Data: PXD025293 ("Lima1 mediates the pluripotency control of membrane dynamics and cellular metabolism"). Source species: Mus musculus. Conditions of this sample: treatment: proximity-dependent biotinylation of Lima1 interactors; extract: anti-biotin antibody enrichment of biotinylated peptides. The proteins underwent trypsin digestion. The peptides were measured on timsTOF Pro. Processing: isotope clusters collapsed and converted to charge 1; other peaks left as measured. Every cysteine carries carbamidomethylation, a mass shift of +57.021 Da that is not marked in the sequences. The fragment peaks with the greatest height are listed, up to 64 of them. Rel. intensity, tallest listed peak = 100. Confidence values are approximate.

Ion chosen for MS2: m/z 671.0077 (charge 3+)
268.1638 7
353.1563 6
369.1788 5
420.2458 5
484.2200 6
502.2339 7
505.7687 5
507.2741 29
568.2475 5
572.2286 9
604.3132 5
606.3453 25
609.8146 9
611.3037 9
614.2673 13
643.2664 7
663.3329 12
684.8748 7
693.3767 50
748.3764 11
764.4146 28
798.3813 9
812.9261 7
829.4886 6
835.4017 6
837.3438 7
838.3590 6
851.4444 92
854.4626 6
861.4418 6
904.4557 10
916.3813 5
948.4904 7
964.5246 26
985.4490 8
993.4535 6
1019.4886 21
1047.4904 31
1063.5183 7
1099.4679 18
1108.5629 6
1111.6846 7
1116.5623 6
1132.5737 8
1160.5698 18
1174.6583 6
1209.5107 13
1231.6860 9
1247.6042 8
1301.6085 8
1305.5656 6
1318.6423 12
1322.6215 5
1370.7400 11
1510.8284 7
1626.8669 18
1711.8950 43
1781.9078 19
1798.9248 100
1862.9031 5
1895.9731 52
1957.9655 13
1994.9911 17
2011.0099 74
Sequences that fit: {"DPSSNAAHGPLLSASVSSSVK": 0.99}
Modifications: none | Chemical formula: C84H139N25O32 | Theoretical neutral mass: 2010.0018 Da | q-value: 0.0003 | Protein match: Anillin (Anln, Q8K298) | Protein positions: 270-290 | Measured neutral mass: 2010.001 Da | Residues whose order the peaks leave open: P10-L11, S18-K21
Peak annotations: {"420.2458": "y4", "507.2741": "y5", "606.3453": "y6", "693.3767": "y7", "764.4146": "y8", "851.4444": "y9", "964.5246": "y10", "1174.6583": "y12", "1231.6860": "y13", "684.8748": "y14 2+", "1510.8284": "y16", "812.9261": "y17 2+", "1711.8950": "y18", "1798.9248": "y19", "1895.9731": "y20", "948.4904": "y20 2+", "572.2286": "b6", "643.2664": "b7", "837.3438": "b9", "1047.4904": "b11", "1160.5698": "b12", "1247.6042": "b13", "1318.6423": "b14", "1781.9078": "y19-NH3", "916.3813": "b10-H2O", "1301.6085": "b14-NH3", "1019.4886": "a11", "1132.5737": "a12", "2011.0099": "p", "268.1638": "internal GPL"}